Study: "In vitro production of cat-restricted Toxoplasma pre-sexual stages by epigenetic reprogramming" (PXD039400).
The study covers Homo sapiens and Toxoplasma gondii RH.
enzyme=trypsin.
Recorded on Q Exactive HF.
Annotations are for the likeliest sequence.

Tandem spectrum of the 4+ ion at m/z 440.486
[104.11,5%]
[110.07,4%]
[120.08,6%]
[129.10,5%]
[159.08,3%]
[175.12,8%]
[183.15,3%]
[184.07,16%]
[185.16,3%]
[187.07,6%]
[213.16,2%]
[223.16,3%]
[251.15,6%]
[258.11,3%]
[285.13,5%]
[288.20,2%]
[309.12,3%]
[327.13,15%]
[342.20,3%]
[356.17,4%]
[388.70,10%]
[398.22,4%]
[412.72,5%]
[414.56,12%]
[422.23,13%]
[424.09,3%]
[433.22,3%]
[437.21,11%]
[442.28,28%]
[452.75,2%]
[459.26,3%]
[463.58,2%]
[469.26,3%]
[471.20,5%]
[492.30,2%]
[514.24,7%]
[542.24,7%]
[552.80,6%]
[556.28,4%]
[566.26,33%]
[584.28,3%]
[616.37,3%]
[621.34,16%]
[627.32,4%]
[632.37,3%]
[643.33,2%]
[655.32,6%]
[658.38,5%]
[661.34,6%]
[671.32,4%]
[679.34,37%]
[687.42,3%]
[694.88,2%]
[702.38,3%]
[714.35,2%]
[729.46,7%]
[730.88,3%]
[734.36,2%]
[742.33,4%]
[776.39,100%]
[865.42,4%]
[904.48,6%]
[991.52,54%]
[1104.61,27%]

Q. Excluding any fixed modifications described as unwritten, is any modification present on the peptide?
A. None.

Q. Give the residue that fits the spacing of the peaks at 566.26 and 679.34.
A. A difference of 113.08 is observed; it matches leucine or isoleucine (L/I), residue mass 113.08.

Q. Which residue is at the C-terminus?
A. That is arginine (R).

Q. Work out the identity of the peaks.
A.
| m/z | ion |
|---|---|
| 175.12 | y1 |
| 437.21 | y3 |
| 566.26 | y4 |
| 679.34 | y5 |
| 776.39 | y6 |
| 388.70 | y6++ |
| 904.48 | y7 |
| 452.75 | y7++ |
| 991.52 | y8 |
| 1104.61 | y9 |
| 552.80 | y9++ |
| 621.34 | y10++ |
| 414.56 | y10+++ |
| 694.88 | y11++ |
| 463.58 | y11+++ |
| 655.32 | b6 |
| 627.32 | a6 |
| 159.08 | internal-AD-CO |
| 187.07 | internal-AD |
| 223.16 | internal-HL-CO |
| 251.15 | internal-HL |
| 258.11 | internal-ADA |
| 285.13 | internal-FH |
| 356.17 | internal-AFH |
| 398.22 | internal-FHL |
| 469.26 | internal-AFHL |
| 471.20 | internal-DAFH |
| 110.07 | imm H |
| 120.08 | imm F |

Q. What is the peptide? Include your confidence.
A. IADAFHLSKPLEFDR
Confidence in the match: secure, 99%

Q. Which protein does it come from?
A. GDP-L-fucose synthase (BN1205_033560, V4Z5Q0, Toxoplasma gondii), residues 382 to 396.

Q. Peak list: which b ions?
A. b6.